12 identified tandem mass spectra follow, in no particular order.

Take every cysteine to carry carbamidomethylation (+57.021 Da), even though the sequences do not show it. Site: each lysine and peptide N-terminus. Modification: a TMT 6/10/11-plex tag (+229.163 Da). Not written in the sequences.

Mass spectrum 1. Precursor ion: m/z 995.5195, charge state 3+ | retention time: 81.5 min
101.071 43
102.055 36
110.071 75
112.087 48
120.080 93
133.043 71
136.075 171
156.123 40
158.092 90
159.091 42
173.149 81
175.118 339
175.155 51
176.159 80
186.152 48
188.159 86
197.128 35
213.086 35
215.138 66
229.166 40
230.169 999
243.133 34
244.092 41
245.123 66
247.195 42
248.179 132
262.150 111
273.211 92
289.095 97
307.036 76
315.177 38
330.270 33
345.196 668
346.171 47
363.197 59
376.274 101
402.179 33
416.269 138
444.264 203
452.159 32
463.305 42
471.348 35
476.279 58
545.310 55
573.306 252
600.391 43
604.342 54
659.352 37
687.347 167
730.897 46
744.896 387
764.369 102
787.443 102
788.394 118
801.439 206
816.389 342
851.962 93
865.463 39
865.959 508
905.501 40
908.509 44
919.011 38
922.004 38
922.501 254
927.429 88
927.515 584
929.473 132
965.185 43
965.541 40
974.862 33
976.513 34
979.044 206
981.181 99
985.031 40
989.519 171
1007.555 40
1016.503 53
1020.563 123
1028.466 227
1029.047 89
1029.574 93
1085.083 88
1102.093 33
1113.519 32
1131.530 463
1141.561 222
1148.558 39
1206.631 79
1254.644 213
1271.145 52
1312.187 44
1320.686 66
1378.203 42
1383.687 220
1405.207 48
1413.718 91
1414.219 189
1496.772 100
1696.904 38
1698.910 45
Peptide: DVENELSDKIEILTYCQLTSR
How sure: confident
Fragment ions:
- 175.118: y1
- 262.150: y2
- 363.197: y3
- 476.279: y4
- 604.342: y5
- 764.369: y6
- 927.429: y7
- 1141.561: y9
- 1254.644: y10
- 1383.687: y11
- 1496.772: y12
- 927.515: y13++
- 985.031: y14++
- 1085.083: y16++
- 1206.631: y18++
- 1271.145: y19++
- 1320.686: y20++
- 345.196: b1
- 444.264: b2
- 573.306: b3
- 687.347: b4
- 816.389: b5
- 929.473: b6
- 1016.503: b7
- 1131.530: b8
- 744.896: b9++
- 801.439: b10++
- 865.959: b11++
- 922.501: b12++
- 979.044: b13++
- 1029.574: b14++
- 158.092: y1-NH3
- 245.123: y2-NH3
- 346.171: y3-NH3
- 919.011: y13-NH3++
- 976.513: y14-NH3++
- 1113.519: b8-H2O
- 1020.563: b14-H2O++
- 1102.093: b15-H2O++
- 416.269: a2
- 545.310: a3
- 659.352: a4
- 788.394: a5
- 989.519: precursor-H2O+++
- 197.128: int LT-H2O
- 215.138: int LT
- 243.133: int EL
- 244.092: int EN
- 289.095: int CQ
- 402.179: int CQL
- 452.159: int YCQ
- 471.348: int KI
- 600.391: int KIE
- 101.071: immonium Q
- 102.055: immonium E
- 112.087: immonium R-NH3
- 133.043: immonium C(cam)
- 136.075: immonium Y
- 230.169: intact tag

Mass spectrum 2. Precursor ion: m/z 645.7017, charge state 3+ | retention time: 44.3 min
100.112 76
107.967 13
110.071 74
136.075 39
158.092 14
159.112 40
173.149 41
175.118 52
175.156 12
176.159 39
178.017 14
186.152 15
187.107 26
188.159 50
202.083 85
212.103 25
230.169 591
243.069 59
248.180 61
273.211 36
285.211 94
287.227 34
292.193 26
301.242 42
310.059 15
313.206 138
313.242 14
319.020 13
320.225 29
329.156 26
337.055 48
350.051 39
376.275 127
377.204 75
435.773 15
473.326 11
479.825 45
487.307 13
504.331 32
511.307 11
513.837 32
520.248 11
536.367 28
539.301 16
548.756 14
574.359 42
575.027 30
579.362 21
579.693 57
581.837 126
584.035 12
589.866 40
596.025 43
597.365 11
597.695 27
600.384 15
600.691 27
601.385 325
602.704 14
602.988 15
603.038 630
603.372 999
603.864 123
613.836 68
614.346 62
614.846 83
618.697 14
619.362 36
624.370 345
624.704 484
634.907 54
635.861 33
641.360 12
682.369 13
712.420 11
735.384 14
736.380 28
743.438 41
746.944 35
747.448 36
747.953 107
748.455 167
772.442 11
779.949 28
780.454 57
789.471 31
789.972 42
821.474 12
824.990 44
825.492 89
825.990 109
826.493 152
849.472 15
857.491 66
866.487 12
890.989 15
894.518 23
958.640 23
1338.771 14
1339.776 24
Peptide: M(+15.99)PEM(+15.99)NIKPQK
How sure: fairly confident
Fragment ions:
- 376.275: y1
- 504.331: y2
- 601.385: y3
- 958.640: y4
- 479.825: y4++
- 536.367: y5++
- 779.949: y9++
- 377.204: b1
- 487.307: y2-NH3
- 747.953: y9-CH4SO++
- 539.301: b3-CH4SO
- 624.370: precursor-CH4SO+++
- 230.169: intact tag
- 624.704: precursor-CH4SO+++ isotope
- 748.455: y9-CH4SO++ isotope

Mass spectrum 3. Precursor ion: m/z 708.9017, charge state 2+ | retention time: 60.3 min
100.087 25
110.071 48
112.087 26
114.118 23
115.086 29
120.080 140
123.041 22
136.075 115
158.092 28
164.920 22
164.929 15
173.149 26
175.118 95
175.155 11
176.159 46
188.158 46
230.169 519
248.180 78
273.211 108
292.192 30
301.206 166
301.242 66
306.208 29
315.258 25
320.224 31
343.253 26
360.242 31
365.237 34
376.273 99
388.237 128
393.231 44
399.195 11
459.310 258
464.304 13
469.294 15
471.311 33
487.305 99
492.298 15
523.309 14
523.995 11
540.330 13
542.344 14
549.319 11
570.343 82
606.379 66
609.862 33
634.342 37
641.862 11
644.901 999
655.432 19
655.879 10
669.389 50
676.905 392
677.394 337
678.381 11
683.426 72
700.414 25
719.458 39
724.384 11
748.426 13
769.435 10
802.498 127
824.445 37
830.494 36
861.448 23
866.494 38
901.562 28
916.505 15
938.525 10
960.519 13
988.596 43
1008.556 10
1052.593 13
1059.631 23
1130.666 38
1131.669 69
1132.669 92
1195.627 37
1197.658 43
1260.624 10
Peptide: ASVM(+15.99)LFM(+15.99)K
How sure: confident
Fragment ions:
- 376.273: y1
- 523.309: y2
- 301.206: b1
- 388.237: b2
- 487.305: b3
- 634.342: b4
- 606.379: y3-CH4SO
- 719.458: y4-CH4SO
- 866.494: y5-CH4SO
- 1052.593: y7-CH4SO
- 469.294: b3-H2O
- 570.343: b4-CH4SO
- 683.426: b5-CH4SO
- 830.494: b6-CH4SO
- 273.211: a1
- 360.242: a2
- 459.310: a3
- 676.905: precursor-CH4SO++
- 120.080: immonium F
- 230.169: intact tag

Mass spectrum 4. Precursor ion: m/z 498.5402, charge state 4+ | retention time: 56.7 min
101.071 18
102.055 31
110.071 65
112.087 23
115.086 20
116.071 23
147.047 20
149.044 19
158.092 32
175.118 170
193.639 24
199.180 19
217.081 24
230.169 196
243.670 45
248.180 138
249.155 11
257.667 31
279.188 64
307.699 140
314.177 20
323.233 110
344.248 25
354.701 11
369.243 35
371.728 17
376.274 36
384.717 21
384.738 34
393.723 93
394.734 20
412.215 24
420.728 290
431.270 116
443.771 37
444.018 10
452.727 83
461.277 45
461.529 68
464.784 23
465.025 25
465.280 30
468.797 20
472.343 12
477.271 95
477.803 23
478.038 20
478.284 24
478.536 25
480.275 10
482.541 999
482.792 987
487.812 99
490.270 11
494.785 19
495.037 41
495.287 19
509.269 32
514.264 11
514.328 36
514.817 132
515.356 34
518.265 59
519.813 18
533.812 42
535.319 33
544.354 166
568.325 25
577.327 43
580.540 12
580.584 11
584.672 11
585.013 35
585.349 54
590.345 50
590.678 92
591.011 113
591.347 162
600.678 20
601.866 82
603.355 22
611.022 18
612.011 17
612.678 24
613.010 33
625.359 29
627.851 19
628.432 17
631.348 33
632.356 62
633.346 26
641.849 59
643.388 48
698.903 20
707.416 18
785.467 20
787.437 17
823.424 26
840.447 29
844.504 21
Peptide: RQQM(+15.99)DLISELKR
How sure: confident
Fragment ions:
- 175.118: y1
- 323.233: y3++
- 431.270: y5++
- 487.812: y6++
- 544.354: y7++
- 601.866: y8++
- 193.639: b1++
- 514.328: b2
- 257.667: b2++
- 452.727: b5++
- 509.269: b6++
- 158.092: y1-NH3
- 628.432: y3-NH3
- 844.504: y5-NH3
- 249.155: b2-NH3++
- 625.359: b3-NH3
- 840.447: b5-CH4SO
- 482.541: precursor-CH4SO++++
- 101.071: immonium Q
- 102.055: immonium E
- 112.087: immonium R-NH3
- 230.169: intact tag
- 482.792: precursor-CH4SO++++ isotope

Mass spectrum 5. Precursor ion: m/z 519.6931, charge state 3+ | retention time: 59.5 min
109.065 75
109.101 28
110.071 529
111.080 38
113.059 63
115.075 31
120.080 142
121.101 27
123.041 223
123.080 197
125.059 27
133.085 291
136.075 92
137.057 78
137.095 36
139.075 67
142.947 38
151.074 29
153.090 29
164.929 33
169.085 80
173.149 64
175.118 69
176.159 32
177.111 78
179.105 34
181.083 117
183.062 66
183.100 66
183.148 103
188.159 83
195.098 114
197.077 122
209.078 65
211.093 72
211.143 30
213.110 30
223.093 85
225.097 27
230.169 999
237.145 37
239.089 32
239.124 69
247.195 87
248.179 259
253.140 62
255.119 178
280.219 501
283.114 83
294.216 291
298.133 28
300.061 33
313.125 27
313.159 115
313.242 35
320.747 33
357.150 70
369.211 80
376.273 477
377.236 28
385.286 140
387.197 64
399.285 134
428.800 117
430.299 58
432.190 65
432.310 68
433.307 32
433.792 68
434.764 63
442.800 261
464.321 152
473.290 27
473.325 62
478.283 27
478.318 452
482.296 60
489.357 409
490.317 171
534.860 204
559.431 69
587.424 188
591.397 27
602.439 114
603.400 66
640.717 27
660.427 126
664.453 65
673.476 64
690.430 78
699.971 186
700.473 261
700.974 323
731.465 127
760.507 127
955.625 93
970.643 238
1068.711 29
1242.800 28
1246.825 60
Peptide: KPLSAIIK
How sure: confident
Fragment ions:
- 376.273: y1
- 489.357: y2
- 602.439: y3
- 673.476: y4
- 760.507: y5
- 970.643: y7
- 587.424: b1
- 294.216: b1++
- 399.285: b3++
- 442.800: b4++
- 955.625: b5
- 478.318: b5++
- 1068.711: b6
- 534.860: b6++
- 591.397: b7++
- 433.792: b4-H2O++
- 559.431: a1
- 369.211: int PLSA
- 482.296: int PLSAI
- 230.169: intact tag

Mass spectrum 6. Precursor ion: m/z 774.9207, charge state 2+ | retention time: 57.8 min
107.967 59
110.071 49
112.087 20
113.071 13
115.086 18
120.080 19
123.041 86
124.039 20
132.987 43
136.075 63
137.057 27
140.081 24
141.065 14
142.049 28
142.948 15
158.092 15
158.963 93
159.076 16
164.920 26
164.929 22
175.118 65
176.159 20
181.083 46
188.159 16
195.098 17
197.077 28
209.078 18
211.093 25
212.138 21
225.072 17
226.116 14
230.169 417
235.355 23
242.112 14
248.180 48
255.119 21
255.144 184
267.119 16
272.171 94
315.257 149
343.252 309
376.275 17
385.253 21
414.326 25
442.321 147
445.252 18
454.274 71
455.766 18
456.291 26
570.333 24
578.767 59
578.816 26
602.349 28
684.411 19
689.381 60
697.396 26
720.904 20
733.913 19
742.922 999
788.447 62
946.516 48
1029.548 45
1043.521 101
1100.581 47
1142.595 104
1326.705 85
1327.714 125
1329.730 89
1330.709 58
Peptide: LVCSVTGM(+15.99)ALPR
How sure: confident
Fragment ions:
- 175.118: y1
- 272.171: y2
- 385.253: y3
- 456.291: y4
- 343.252: b1
- 442.321: b2
- 602.349: b3
- 689.381: b4
- 788.447: b5
- 946.516: b7
- 158.092: y1-NH3
- 255.144: y2-NH3
- 697.396: y7-CH4SO
- 1043.521: y10-CH4SO
- 1142.595: y11-CH4SO
- 1029.548: b8-CH4SO
- 315.257: a1
- 414.326: a2
- 742.922: precursor-CH4SO++
- 112.087: immonium R-NH3
- 230.169: intact tag

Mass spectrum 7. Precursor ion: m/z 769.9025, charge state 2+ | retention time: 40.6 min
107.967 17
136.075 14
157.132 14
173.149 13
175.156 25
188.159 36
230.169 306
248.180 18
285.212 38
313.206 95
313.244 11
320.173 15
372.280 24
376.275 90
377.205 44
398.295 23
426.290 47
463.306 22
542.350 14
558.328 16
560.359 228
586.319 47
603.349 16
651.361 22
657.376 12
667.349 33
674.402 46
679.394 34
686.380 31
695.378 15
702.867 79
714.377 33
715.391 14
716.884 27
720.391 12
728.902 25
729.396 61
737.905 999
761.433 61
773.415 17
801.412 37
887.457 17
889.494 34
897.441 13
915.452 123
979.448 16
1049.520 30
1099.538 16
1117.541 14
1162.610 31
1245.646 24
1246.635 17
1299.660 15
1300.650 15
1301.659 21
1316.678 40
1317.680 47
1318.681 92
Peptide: M(+15.99)LCQSNPSK
How sure: confident
Fragment ions:
- 376.275: y1
- 463.306: y2
- 560.359: y3
- 674.402: y4
- 761.433: y5
- 889.494: y6
- 1049.520: y7
- 1162.610: y8
- 377.205: b1
- 979.448: b6
- 542.350: y3-H2O
- 657.376: y4-NH3
- 426.290: b2-CH4SO
- 586.319: b3-CH4SO
- 714.377: b4-CH4SO
- 801.412: b5-CH4SO
- 915.452: b6-CH4SO
- 1099.538: b8-CH4SO
- 737.905: precursor-CH4SO++
- 230.169: intact tag

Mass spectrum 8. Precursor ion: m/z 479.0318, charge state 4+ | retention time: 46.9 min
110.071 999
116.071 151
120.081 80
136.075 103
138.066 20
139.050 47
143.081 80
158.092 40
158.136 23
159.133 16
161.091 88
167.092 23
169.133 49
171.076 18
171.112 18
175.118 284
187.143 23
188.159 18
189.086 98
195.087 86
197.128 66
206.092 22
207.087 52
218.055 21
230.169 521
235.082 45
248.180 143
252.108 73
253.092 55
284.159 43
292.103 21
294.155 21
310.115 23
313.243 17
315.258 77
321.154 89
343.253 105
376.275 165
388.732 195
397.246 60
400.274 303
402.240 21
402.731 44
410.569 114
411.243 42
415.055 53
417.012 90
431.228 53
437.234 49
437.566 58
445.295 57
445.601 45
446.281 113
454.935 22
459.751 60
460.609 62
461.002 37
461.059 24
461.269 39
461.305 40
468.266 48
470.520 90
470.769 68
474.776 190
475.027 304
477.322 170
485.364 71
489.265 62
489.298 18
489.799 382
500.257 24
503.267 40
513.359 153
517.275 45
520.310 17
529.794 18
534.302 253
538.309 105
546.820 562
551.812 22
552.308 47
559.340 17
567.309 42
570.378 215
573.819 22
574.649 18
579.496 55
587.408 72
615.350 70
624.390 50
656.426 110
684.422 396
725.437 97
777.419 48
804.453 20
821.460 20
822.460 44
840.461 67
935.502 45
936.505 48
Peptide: IGIGNHNSKPVYR
How sure: confident
Fragment ions:
- 175.118: y1
- 534.302: y4
- 446.281: y5++
- 489.799: y6++
- 546.820: y7++
- 615.350: y8++
- 410.569: y8+++
- 343.253: b1
- 400.274: b2
- 513.359: b3
- 570.378: b4
- 684.422: b5
- 411.243: b6++
- 468.266: b7++
- 460.609: b9+++
- 158.092: y1-NH3
- 321.154: y2-NH3
- 517.275: y4-NH3
- 538.309: y7-NH3++
- 777.419: y12-NH3++
- 804.453: b6-NH3
- 402.240: b6-H2O++
- 402.731: b6-NH3++
- 459.751: b7-NH3++
- 503.267: b8-NH3++
- 315.258: a1
- 485.364: a3
- 656.426: a5
- 474.776: precursor-NH3++++
- 169.133: int PV-CO
- 171.112: int GI
- 197.128: int PV
- 252.108: int NH
- 445.295: int SK
- 559.340: int NSK
- 110.071: immonium H
- 136.075: immonium Y
- 230.169: intact tag
- 475.027: precursor-NH3++++ isotope

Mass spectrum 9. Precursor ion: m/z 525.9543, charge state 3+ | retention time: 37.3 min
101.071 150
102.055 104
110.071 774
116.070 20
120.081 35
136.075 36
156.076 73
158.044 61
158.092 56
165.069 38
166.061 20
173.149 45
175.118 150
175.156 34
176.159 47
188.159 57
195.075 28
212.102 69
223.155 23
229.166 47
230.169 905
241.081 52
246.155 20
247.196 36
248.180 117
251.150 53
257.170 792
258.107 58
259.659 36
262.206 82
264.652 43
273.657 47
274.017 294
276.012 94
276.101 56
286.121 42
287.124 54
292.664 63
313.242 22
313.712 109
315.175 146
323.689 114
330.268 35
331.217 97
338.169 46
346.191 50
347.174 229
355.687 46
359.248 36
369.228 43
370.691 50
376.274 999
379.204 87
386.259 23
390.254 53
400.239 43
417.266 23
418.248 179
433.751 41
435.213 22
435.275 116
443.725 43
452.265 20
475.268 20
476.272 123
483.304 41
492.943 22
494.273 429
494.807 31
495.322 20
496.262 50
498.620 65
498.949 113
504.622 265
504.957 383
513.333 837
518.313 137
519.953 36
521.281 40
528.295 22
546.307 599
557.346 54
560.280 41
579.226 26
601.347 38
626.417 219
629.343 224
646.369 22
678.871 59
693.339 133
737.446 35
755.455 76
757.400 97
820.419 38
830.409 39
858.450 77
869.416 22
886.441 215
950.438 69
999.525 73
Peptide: TSQM(+15.99)QELHK
How sure: confident
Fragment ions:
- 376.274: y1
- 513.333: y2
- 257.170: y2++
- 626.417: y3
- 313.712: y3++
- 755.455: y4
- 331.217: b1
- 418.248: b2
- 546.307: b3
- 693.339: b4
- 950.438: b6
- 359.248: y1-NH3
- 495.322: y2-H2O
- 737.446: y4-H2O
- 369.228: y4-H2O++
- 433.751: y5-NH3++
- 400.239: b2-H2O
- 528.295: b3-H2O
- 629.343: b4-CH4SO
- 757.400: b5-CH4SO
- 886.441: b6-CH4SO
- 999.525: b7-CH4SO
- 390.254: a2
- 518.313: a3
- 504.622: precursor-CH4SO+++
- 519.953: precursor-H2O+++
- 223.155: int LH-CO
- 251.150: int LH
- 258.107: int QE
- 276.101: int QM(+15.99)
- 101.071: immonium Q
- 102.055: immonium E
- 110.071: immonium H
- 230.169: intact tag
- 504.957: precursor-CH4SO+++ isotope

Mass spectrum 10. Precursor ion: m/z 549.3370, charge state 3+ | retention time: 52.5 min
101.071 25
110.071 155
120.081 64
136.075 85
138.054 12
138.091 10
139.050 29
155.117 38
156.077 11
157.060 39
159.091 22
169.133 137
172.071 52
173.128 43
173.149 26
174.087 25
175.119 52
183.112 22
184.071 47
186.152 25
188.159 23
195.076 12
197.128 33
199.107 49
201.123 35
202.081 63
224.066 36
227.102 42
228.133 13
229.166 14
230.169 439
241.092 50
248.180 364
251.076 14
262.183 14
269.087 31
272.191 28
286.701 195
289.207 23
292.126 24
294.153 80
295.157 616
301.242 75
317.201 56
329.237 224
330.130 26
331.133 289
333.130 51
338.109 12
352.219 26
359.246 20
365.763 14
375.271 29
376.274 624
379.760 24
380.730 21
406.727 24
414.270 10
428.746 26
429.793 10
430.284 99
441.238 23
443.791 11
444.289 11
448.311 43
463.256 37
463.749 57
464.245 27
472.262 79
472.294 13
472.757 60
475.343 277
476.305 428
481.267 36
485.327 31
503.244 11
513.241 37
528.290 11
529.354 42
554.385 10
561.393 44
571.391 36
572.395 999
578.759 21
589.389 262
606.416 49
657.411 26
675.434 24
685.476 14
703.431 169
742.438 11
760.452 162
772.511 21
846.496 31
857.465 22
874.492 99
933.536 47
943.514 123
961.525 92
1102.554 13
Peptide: VFLNGNSLPVK
How sure: confident
Fragment ions:
- 376.274: y1
- 475.343: y2
- 572.395: y3
- 286.701: y3++
- 685.476: y4
- 772.511: y5
- 472.294: y7++
- 329.237: b1
- 476.305: b2
- 589.389: b3
- 703.431: b4
- 760.452: b5
- 874.492: b6
- 961.525: b7
- 359.246: y1-NH3
- 554.385: y3-H2O
- 742.438: b5-H2O
- 857.465: b6-NH3
- 943.514: b7-H2O
- 301.242: a1
- 448.311: a2
- 561.393: a3
- 675.434: a4
- 846.496: a6
- 933.536: a7
- 169.133: int PV-CO
- 172.071: int NG
- 173.128: int SL-CO
- 174.087: int NS-CO
- 183.112: int SL-H2O
- 184.071: int NS-H2O
- 197.128: int PV
- 201.123: int SL
- 202.081: int NS
- 228.133: int LN
- 120.081: immonium F
- 230.169: intact tag

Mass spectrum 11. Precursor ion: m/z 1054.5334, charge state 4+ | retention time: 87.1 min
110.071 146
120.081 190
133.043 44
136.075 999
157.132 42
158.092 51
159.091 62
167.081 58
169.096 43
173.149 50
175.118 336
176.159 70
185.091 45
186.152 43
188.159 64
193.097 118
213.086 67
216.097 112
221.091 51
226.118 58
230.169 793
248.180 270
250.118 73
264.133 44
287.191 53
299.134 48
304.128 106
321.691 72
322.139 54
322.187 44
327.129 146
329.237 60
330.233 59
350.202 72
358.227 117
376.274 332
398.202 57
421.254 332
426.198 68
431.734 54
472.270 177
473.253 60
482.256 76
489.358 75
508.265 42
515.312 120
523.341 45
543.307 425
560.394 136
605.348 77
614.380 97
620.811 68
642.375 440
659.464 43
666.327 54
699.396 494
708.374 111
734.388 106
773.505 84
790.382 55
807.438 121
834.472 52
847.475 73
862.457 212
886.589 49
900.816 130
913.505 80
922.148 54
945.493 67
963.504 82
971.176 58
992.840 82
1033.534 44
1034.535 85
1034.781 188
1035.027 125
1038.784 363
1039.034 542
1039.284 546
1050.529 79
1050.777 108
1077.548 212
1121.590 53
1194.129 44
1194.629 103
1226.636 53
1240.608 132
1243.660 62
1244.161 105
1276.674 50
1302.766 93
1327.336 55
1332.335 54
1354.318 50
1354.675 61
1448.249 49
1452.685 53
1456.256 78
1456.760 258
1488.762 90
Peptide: GANAVGYTNYPDNVVFKFCEVAKENGM(+15.99)DVFR
How sure: fairly confident
Fragment ions:
- 175.118: y1
- 322.187: y2
- 421.254: y3
- 287.191: b1
- 358.227: b2
- 472.270: b3
- 543.307: b4
- 642.375: b5
- 699.396: b6
- 862.457: b7
- 963.504: b8
- 1077.548: b9
- 1240.608: b10
- 1452.685: b12
- 158.092: y1-NH3
- 790.382: y7-CH4SO
- 1276.674: y9-CH4SO
- 945.493: b8-H2O
- 330.233: a2
- 515.312: a4
- 614.380: a5
- 304.128: int GYT-H2O
- 322.139: int GYT
- 327.129: int PDN
- 426.198: int PDNV
- 120.081: immonium F
- 133.043: immonium C(cam)
- 136.075: immonium Y
- 230.169: intact tag

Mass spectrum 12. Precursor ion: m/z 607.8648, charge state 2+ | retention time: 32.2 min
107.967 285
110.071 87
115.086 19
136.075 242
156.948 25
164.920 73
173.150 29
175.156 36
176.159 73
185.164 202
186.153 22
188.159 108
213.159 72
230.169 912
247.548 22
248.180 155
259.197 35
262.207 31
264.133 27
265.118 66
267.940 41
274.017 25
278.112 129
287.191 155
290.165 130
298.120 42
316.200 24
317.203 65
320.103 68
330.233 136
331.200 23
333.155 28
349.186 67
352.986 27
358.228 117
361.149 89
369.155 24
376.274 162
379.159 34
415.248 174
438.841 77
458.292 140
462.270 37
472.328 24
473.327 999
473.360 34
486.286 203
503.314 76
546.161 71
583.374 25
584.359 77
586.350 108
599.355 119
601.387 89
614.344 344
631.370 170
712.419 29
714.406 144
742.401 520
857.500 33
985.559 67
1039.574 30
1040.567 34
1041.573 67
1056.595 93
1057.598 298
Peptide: GAGAQQPK
How sure: confident
Fragment ions:
- 376.274: y1
- 473.327: y2
- 601.387: y3
- 857.500: y6
- 287.191: b1
- 358.228: b2
- 415.248: b3
- 486.286: b4
- 614.344: b5
- 742.401: b6
- 583.374: y3-H2O
- 584.359: y3-NH3
- 712.419: y4-NH3
- 259.197: a1
- 330.233: a2
- 458.292: a4
- 586.350: a5
- 714.406: a6
- 599.355: precursor-NH3++
- 230.169: intact tag

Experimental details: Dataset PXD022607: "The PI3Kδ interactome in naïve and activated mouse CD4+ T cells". Sample source (organism): Mus musculus. Sample details: material: CD4+ T cell blasts; extract: streptavidin affinity purification; mixed: p110δ-AviTag vs control pull-down, unstimulated vs TCR-stimulated. Proteins were cut into peptides with trypsin. These are HCD spectra acquired on Q Exactive Plus.